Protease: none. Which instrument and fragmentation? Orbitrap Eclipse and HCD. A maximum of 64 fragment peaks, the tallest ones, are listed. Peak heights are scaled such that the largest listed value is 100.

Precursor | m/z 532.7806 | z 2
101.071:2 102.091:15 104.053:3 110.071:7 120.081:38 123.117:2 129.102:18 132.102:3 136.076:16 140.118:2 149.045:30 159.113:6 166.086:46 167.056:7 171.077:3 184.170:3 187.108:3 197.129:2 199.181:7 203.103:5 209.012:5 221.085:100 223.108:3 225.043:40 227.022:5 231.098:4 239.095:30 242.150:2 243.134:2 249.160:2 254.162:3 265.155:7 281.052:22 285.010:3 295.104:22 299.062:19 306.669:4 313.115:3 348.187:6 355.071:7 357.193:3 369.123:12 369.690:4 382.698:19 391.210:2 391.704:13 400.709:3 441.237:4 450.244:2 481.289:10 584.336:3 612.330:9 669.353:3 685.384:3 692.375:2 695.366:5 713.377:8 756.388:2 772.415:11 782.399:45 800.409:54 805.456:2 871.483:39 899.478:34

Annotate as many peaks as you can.
166.086 -> y1; 265.155 -> y2; 254.162 -> b2; 481.289 -> b5; 612.330 -> b6; 306.669 -> b6 2+; 713.377 -> b7; 357.193 -> b7 2+; 800.409 -> b8; 400.709 -> b8 2+; 899.478 -> b9; 450.244 -> b9 2+; 695.366 -> b7-H2O; 348.187 -> b7-H2O 2+; 782.399 -> b8-H2O; 391.704 -> b8-H2O 2+; 441.237 -> b9-H2O 2+; 584.336 -> a6; 685.384 -> a7; 772.415 -> a8; 871.483 -> a9; 104.053 -> immonium M; 120.081 -> immonium F

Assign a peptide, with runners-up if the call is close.
RPGLGMTSVF
Chance of being right: 0.99

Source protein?
All-trans-retinol 13,14-reductase (RETSAT, Q6NUM9), residues 382 to 391.

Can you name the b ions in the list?
b2, b5, b6, b7, b8 and b9.

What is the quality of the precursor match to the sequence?
The expected m/z is 532.7815, making the error -1.7 ppm.